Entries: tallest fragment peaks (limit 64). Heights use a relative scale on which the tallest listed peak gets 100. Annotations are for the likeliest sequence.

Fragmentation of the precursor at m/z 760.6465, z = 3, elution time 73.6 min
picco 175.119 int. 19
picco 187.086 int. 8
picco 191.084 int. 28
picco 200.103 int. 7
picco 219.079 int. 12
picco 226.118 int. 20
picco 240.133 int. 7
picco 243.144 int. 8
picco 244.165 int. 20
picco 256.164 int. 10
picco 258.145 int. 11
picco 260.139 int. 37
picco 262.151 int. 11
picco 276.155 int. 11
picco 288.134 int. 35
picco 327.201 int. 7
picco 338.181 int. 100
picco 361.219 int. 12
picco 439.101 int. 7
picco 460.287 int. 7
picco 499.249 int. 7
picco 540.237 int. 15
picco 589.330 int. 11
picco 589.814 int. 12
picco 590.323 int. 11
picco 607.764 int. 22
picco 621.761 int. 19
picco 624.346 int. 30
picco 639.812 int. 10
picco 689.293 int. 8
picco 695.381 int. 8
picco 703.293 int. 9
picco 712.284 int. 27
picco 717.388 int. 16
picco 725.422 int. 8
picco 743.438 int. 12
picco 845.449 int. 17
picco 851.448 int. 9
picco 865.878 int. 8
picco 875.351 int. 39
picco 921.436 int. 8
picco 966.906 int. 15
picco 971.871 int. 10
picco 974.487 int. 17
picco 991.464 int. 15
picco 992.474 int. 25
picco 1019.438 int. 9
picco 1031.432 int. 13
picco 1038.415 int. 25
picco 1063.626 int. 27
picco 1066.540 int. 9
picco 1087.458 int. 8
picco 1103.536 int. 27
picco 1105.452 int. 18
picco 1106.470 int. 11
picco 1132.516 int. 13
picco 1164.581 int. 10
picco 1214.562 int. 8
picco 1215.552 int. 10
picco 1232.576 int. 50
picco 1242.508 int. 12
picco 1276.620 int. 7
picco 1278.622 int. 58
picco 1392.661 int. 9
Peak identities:
y1 175.119
y2 338.181
y4 540.237
y6 712.284
y7 875.351
y8 1038.415
y15++ 865.878
y17++ 966.906
y18++ 1031.432
b2 219.079
b11 1105.452
b12 1242.508
b12++ 621.761
b13++ 703.293
b18++ 971.871
a2 191.084
Best hit: SMESN[Deamidated]GRPASSHYYGDSDYR - 95%
Theoretical neutral mass: 2278.9185 Da
Error: -0.4 ppm
Bond coverage: 10 of 19
Measured neutral mass: 2278.918 Da

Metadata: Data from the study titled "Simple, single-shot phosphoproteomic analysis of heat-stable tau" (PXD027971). The study covers Macaca mulatta and Rattus norvegicus. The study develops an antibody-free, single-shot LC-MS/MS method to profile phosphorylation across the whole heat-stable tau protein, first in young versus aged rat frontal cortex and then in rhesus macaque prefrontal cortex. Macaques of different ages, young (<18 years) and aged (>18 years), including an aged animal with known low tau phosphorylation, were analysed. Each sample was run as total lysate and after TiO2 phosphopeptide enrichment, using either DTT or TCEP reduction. Sample conditions: material: dorsolateral prefrontal cortex; time: 25.3 years of age; age group: aged; extract: heat-stable fraction, total lysate (unenriched). The protein sample was treated with trypsin for digestion. The instrument used was Q Exactive.